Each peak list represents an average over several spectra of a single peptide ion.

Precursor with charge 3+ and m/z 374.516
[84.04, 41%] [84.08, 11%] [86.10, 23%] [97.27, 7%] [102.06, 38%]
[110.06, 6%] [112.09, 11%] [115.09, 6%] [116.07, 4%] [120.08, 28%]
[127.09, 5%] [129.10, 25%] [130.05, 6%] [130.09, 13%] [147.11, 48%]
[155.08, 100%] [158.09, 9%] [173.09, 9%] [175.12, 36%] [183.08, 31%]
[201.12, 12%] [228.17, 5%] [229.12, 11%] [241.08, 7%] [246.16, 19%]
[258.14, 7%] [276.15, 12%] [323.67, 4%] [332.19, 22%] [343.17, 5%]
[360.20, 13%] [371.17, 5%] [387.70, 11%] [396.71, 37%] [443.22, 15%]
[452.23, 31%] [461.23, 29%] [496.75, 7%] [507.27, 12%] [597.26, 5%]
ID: EAEERFNAR
Conf.: near certain, 99%
Mods: none
Chemical formula: C46H72N16O17
Intensity explained: 55%
Bonds covered: 8 of 8
Source protein: Glyoxylate/hydroxypyruvate reductase B (ghrB, P37666)
Location: 182-190
Taxon: Escherichia coli
Order taken from the database: none
Ions assigned:
84.04 → immonium E-H2O
102.06 → a1
396.71 → y6++
175.12 → y1
452.23 → y7-H2O++
183.08 → b2-H2O
461.23 → y7++
120.08 → immonium F
332.19 → y5++
246.16 → y2
360.20 → y3
507.27 → y4
112.09 → immonium R-NH3
387.70 → y6-H2O++
173.09 → a2
158.09 → y1-NH3
496.75 → y8++
343.17 → y3-NH3
597.26 → b5-H2O
323.67 → y5-NH3++

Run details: The sample derives from Escherichia coli. Peptide fragmentation: HCD.